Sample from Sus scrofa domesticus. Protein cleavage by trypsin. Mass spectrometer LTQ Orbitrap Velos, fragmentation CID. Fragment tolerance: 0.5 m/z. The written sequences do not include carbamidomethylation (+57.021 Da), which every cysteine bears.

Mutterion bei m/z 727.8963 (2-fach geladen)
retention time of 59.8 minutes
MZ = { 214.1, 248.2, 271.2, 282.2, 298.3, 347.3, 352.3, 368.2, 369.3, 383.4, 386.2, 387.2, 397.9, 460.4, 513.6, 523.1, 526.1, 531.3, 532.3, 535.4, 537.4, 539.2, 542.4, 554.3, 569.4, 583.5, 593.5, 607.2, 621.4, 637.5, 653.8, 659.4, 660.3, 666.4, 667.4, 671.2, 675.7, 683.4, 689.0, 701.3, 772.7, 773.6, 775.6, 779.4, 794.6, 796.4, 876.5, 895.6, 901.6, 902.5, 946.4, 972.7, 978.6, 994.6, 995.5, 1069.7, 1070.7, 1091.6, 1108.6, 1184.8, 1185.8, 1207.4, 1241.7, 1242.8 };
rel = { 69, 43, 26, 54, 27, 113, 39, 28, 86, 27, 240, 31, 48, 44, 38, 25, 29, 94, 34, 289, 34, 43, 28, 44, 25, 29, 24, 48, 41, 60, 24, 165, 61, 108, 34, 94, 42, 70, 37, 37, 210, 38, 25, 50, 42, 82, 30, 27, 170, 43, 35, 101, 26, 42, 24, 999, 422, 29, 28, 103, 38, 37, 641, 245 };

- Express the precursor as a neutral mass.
  1453.778 Da, i.e. (m/z − 1.00728) × 2.

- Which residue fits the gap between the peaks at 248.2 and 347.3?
  The residue matching the gap of 99.1 is valine (V), residue mass 99.1.

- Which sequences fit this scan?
  NVGDPAEIQALVTK, high

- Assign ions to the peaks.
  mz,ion
1069.7,y(10)
1241.7,y(12)
1070.7,y(10) 13C
535.4,y(10)(2+)
1242.8,y(12) 13C
386.2,b(4)
772.7,y(7)
901.6,y(8)
659.4,y(6)
347.3,y(3)
666.4,b(7)-17
1184.8,y(11)
972.7,y(9)
671.2,y(13)(2+)
531.3,y(5)
369.3,b(4)-17
796.4,b(8)
683.4,b(7)
214.1,b(2)
660.3,y(6) 13C
779.4,b(8)-17
460.4,y(4)
554.3,b(6)
902.5,y(8) 13C
248.2,y(2)
621.4,y(12)(2+)
773.6,y(7) 13C
1185.8,y(11) 13C
537.4,b(6)-17
532.3,y(5) 13C
667.4,b(7)-17 13C
387.2,b(4) 13C
1091.6,b(11)-17
1108.6,b(11)
368.2,b(4)-18
271.2,b(3)
978.6,b(10)-17